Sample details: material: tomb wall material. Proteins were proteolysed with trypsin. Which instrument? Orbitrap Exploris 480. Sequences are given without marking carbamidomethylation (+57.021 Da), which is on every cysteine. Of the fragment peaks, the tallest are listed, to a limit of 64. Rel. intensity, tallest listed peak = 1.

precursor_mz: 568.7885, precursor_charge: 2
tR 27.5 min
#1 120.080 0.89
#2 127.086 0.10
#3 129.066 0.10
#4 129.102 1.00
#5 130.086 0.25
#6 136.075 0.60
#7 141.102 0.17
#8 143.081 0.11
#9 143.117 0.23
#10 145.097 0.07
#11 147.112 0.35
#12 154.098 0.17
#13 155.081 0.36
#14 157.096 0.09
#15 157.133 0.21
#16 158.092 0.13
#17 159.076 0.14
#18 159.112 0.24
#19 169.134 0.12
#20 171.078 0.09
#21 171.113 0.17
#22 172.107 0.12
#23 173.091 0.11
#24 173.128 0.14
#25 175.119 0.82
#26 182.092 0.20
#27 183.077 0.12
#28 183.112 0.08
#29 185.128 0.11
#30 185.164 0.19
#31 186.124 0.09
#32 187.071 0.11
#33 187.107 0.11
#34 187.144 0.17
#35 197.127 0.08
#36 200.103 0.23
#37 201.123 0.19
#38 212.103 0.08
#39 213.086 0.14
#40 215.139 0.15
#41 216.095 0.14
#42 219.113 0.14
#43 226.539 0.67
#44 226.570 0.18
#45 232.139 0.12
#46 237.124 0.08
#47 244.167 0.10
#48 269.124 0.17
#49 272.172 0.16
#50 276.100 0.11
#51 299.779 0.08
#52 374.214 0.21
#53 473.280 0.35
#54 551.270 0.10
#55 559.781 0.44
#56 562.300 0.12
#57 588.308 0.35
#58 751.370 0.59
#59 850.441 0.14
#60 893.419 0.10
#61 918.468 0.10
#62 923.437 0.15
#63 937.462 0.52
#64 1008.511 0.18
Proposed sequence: QASVYDVAQR
Confidence in the match: very high
Chemical formula: C48H77N15O17
Theoretical neutral mass: 1135.5622 Da
Mass error: +0.2 ppm
Intensity explained: 37%
Bonds covered: 8 of 9
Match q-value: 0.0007
Precursor neutral mass: 1135.562 Da
Order not fixed by the main ion series: A8-Q9
Fragment assignments:
y_1	175.119
imm(Y)	136.075
y_6	751.370
y_8	937.462
parent-H2O++	559.781
y_4	473.280
y_5	588.308
b_2	200.103
y_3	374.214
b_2-H2O	182.092
y_9	1008.511
b_3-H2O	269.124
y_7	850.441
y_1-NH3	158.092
b_2-NH3	183.077
a_2	172.107